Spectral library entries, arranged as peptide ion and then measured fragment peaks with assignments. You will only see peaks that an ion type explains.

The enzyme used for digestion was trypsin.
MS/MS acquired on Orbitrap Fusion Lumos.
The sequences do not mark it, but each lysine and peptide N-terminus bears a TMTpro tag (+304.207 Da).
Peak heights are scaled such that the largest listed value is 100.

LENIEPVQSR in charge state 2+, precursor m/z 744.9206
<peaks>
586.330 : 100 [y5]
903.510 : 58 [b5]
661.383 : 32 [b3]
942.500 : 31 [y8]
1071.538 : 31 [y9]
774.467 : 26 [b4]
418.298 : 25 [b1]
569.302 : 18 [y5-NH3]
547.340 : 18 [b2]
715.373 : 16 [y6]
390.304 : 16 [a1]
736.407 : 16 [precursor-NH3^2+]
305.214 : 14 [whole tag]
735.918 : 14 [precursor-H2O^2+]
325.187 : 12 [internal PVQ]
175.119 : 10 [y1]
828.455 : 10 [y7]
373.182 : 8 [y3-NH3]
1099.629 : 7 [b7]
925.472 : 7 [y8-NH3]
875.517 : 6 [a5]
390.209 : 5 [y3]
262.150 : 4 [y2]
1000.557 : 4 [b6]
698.352 : 4 [y6-NH3]
1227.679 : 4 [b8]
412.215 : 3 [internal PVQS]
519.343 : 3 [a2]
</peaks>
Conf.: 99%